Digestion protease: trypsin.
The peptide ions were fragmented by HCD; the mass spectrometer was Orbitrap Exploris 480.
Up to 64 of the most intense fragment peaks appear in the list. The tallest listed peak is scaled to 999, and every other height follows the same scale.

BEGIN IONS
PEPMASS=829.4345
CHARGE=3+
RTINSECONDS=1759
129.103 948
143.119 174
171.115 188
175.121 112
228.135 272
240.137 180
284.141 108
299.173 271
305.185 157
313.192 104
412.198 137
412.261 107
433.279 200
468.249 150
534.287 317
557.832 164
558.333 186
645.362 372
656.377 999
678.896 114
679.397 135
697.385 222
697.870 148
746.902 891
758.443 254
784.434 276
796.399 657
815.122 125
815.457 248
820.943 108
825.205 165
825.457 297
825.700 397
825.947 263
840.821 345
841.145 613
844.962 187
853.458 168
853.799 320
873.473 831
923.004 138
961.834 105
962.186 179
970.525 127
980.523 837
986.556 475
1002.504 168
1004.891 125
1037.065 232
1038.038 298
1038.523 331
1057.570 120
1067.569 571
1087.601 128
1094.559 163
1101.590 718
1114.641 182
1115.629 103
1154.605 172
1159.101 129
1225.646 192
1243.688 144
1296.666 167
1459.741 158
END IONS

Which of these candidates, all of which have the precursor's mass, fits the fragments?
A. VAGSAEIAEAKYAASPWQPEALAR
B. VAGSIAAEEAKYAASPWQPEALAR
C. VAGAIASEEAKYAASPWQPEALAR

C; VAGAIASEEAKYAASPWQPEALAR.

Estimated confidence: 99%
Marked peaks:
- a2, 143.12
- b2, 171.12
- y1, 175.12
- b3, 228.14
- b4, 299.17
- int PWQ, 412.20
- b5, 412.26
- y9²⁺, 534.29
- y6, 656.38
- y7, 784.43
- y15-H2O²⁺, 820.94
- y8, 970.53
- y18²⁺, 1002.50
- y9, 1067.57
- y20²⁺, 1094.56
- y10, 1154.61
- y11, 1225.65
- y12, 1296.67
- y13, 1459.74